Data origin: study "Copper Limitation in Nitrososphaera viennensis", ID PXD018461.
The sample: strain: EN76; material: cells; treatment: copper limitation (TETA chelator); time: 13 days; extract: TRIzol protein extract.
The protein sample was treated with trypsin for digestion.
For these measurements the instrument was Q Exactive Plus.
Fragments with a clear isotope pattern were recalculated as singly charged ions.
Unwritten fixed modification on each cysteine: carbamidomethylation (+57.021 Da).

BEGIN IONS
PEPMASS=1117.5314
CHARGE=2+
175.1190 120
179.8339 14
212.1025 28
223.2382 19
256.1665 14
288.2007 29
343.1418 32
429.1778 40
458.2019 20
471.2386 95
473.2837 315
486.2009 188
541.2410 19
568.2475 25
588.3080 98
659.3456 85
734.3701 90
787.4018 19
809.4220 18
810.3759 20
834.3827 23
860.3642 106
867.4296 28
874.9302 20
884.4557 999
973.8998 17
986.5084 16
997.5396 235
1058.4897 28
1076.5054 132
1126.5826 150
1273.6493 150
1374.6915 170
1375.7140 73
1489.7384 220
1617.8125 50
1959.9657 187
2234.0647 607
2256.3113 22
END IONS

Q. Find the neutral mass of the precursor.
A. 2233.048 Da, the result of (m/z minus 1.00728) times 2.

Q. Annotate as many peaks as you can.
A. 175.1190 is y1 | 288.2007 is y2 | 473.2837 is y4 | 588.3080 is y5 | 659.3456 is y6 | 787.4018 is y7 | 884.4557 is y8 | 997.5396 is y9 | 1126.5826 is y10 | 1273.6493 is y11 | 1374.6915 is y12 | 1489.7384 is y13 | 1617.8125 is y14 | 809.4220 is y14++ | 874.9302 is y15++ | 1959.9657 is y18 | 429.1778 is b4 | 486.2009 is b5 | 860.3642 is b8 | 867.4296 is y8-NH3 | 458.2019 is a5 | 212.1025 is int(PGG) | 343.1418 is int(PGGM) | 471.2386 is int(PGGMK)

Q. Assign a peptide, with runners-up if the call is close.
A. (pyro)-QYPGGMKDTFELPQADANIR
Certainty: near certain

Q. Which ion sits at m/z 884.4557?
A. At m/z 884.4557 the ion is y8, which denotes the last 8 residues (PQADANIR), charge 1+.

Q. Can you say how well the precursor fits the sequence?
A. theoretical_mz=1117.5310; error=+0.4 ppm.

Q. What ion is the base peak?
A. The identity of the m/z 884.4557 peak is y8: the last 8 residues (PQADANIR), charge 1+.